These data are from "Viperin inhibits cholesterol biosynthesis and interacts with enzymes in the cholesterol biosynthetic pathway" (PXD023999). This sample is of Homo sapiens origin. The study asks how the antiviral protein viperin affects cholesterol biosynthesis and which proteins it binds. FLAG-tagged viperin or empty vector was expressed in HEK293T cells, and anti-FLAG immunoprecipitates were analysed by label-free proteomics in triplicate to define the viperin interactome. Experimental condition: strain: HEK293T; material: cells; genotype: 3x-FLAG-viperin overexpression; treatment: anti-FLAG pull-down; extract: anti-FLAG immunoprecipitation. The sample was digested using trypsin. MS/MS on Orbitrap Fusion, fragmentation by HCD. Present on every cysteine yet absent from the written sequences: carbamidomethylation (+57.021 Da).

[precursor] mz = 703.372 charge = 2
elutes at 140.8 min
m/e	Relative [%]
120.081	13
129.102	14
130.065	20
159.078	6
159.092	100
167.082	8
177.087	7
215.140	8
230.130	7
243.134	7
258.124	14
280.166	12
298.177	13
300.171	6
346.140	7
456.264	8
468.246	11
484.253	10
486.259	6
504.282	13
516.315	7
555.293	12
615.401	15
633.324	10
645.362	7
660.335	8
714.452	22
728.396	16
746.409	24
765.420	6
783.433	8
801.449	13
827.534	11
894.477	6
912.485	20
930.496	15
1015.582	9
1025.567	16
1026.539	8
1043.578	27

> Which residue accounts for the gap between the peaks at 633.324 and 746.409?
A gap of 113.085 fits leucine or isoleucine (L/I), residue mass 113.084.

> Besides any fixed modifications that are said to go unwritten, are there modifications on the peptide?
Negative.

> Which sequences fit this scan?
{"ELKDFLPSLWAS": "very strong"}

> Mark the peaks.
{"177.087": "y_2 +AS", "660.335": "y_6", "243.134": "b_2 +EL", "486.259": "b_4 +KD", "633.324": "b_5 +F", "746.409": "b_6 +L", "930.496": "b_8 +PS", "1043.578": "b_9 +L", "159.078": "y_2-18", "468.246": "b_4-18", "728.396": "b_6-18", "912.485": "b_8-18", "1025.567": "b_9-18", "215.140": "a_2", "1015.582": "a_9", "230.130": "int(WA-28)", "258.124": "int(WA)", "280.166": "int(LPS-18)", "298.177": "int(LPS)", "300.171": "int(LW)", "484.253": "int(PSLW)", "504.282": "int(LKDF)", "555.293": "int(PSLWA)", "120.081": "imm F", "159.092": "imm W"}

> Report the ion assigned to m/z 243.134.
It is b_2 at m/z 243.134: the first 2 residues (EL), charge 1+.